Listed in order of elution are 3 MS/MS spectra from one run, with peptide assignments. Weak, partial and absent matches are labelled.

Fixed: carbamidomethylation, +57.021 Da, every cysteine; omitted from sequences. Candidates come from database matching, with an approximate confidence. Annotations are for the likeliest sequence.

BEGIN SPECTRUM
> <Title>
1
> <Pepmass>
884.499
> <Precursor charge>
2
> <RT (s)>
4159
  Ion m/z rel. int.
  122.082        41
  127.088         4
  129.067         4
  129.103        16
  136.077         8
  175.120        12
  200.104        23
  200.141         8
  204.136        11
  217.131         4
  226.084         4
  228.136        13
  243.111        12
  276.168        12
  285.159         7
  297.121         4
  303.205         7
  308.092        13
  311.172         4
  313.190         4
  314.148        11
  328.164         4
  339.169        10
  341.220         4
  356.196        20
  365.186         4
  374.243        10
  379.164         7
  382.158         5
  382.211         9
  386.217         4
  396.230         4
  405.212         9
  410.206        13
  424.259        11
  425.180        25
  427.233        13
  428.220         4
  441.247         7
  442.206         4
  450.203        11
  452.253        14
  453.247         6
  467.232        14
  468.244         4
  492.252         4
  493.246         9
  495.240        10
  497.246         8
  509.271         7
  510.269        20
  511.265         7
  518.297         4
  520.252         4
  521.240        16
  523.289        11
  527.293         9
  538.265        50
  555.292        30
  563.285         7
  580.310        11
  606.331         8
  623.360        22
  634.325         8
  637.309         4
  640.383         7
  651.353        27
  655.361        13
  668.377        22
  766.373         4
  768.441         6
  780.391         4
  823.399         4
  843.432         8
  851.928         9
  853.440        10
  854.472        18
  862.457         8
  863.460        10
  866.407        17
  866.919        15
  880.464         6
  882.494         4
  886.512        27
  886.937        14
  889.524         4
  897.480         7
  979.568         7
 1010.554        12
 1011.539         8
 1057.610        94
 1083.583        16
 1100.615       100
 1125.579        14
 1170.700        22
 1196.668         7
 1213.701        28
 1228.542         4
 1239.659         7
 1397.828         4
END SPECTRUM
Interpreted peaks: {"204.136": "y2", "303.205": "y3", "374.243": "y4", "1100.615": "y12", "1213.701": "y13", "129.067": "b2", "200.104": "b3", "328.164": "b4", "442.206": "b5", "555.292": "b6", "668.377": "b7", "129.103": "y1-H2O", "1083.583": "y12-NH3", "1196.668": "y13-NH3", "425.180": "b5-NH3", "538.265": "b6-NH3", "651.353": "b7-NH3", "640.383": "a7", "228.136": "int AVG", "314.148": "int AQN", "341.220": "int NII", "356.196": "int QNI", "427.233": "int AQNI"}
Best candidate: GAAQNIIPASTGAAK(+43.01)AVGK (prob. 85%)

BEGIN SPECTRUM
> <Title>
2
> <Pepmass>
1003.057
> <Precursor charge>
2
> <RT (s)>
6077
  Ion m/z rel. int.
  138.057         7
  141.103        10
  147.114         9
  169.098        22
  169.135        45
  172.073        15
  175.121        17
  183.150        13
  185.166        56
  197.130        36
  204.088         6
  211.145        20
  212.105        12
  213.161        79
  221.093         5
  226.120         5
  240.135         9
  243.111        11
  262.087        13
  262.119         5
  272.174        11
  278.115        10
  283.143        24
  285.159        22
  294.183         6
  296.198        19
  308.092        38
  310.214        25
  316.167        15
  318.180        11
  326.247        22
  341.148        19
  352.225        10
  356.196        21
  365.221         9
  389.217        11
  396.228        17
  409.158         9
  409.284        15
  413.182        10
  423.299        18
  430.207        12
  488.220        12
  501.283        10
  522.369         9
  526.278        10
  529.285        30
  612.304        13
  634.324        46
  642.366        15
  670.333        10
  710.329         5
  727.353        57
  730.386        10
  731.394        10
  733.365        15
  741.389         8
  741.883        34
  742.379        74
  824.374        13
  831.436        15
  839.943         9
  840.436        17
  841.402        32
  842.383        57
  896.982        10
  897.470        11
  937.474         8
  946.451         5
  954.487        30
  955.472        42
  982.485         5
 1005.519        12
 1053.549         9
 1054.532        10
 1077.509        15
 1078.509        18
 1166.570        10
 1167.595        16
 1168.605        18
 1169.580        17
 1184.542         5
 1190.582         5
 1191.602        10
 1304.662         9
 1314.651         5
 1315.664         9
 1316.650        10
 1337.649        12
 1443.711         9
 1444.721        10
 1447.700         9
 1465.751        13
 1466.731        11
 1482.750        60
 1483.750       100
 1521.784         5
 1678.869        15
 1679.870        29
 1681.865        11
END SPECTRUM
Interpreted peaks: {"147.114": "y1", "318.180": "y3", "389.217": "y4", "526.278": "y5", "670.333": "y7", "727.353": "y8", "842.383": "y9", "955.472": "y10", "1054.532": "y11", "1315.664": "y13", "1483.750": "y15", "742.379": "y15 2+", "1679.870": "y17", "840.436": "y17 2+", "896.982": "y18 2+", "213.161": "b2", "326.247": "b3", "423.299": "b4", "522.369": "b5", "710.329": "y8-NH3", "824.374": "y9-H2O", "1465.751": "y15-H2O", "1466.731": "y15-NH3", "733.365": "y15-H2O 2+", "831.436": "y17-H2O 2+", "185.166": "a2", "243.111": "int AGN", "294.183": "int PVP", "310.214": "int LPV", "316.167": "int PAF", "365.221": "int PVPA", "529.285": "int PAFNV", "642.366": "int PAFNVI"}
Best candidate: VILPVPAFNVIN(+0.98)GGSHAGNK (prob. 55%)

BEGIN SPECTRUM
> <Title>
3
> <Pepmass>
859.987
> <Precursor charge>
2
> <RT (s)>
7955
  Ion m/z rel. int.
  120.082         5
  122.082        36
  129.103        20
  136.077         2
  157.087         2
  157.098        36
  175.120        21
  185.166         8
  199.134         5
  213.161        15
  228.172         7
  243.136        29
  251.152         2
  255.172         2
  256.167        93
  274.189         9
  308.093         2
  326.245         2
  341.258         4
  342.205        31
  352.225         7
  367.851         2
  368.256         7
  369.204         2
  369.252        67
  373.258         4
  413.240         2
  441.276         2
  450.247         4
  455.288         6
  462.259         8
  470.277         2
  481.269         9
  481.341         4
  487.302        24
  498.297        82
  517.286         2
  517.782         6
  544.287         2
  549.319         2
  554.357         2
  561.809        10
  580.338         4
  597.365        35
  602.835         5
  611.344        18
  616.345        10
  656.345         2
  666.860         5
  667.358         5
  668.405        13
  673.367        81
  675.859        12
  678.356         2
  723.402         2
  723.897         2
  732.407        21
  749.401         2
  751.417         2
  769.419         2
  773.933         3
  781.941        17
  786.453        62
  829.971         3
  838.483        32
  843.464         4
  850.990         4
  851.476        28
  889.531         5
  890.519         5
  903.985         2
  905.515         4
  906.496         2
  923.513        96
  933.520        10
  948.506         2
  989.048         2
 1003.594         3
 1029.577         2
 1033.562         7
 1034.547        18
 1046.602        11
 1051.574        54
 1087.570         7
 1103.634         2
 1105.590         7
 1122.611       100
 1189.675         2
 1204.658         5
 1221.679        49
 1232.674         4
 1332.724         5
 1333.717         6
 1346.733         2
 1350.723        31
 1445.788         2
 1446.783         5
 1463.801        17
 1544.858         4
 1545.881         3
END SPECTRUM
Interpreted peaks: {"175.120": "y1", "274.189": "y2", "373.258": "y3", "487.302": "y4", "616.345": "y5", "673.367": "y6", "786.453": "y7", "923.513": "y8", "462.259": "y8 2+", "1051.574": "y9", "1122.611": "y10", "561.809": "y10 2+", "1221.679": "y11", "611.344": "y11 2+", "1350.723": "y12", "675.859": "y12 2+", "1463.801": "y13", "732.407": "y13 2+", "781.941": "y14 2+", "157.098": "b1", "256.167": "b2", "369.252": "b3", "498.297": "b4", "597.365": "b5", "668.405": "b6", "933.520": "b8", "1046.602": "b9", "1103.634": "b10", "1232.674": "b11", "1445.788": "b13", "723.402": "b13 2+", "1544.858": "b14", "470.277": "y4-NH3", "656.345": "y6-NH3", "769.419": "y7-NH3", "1033.562": "y9-H2O", "1034.547": "y9-NH3", "517.286": "y9-H2O 2+", "517.782": "y9-NH3 2+", "1105.590": "y10-NH3", "1204.658": "y11-NH3", "602.835": "y11-NH3 2+", "666.860": "y12-H2O 2+", "667.358": "y12-NH3 2+", "1446.783": "y13-NH3", "723.897": "y13-NH3 2+", "1029.577": "b9-NH3", "129.103": "a1", "228.172": "a2", "341.258": "a3", "850.990": "precursor-H2O 2+", "851.476": "precursor-NH3 2+", "185.166": "int VL-CO", "213.161": "int VL", "243.136": "int LE", "251.152": "int HL", "342.205": "int VLE", "413.240": "int LEVA", "441.276": "int VLEV", "450.247": "int AQHL"}
Best candidate: (+43.01)-LVLEVAQHLGENVVR (prob. 85%)

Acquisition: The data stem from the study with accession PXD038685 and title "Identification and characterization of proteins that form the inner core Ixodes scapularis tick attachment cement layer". Species listed for the study: Ixodes scapularis and Oryctolagus cuniculus. Experimental condition: extract: urea protein extract, trypsin digest. Proteins were subjected to digestion with trypsin. Instrument used: Q Exactive HF.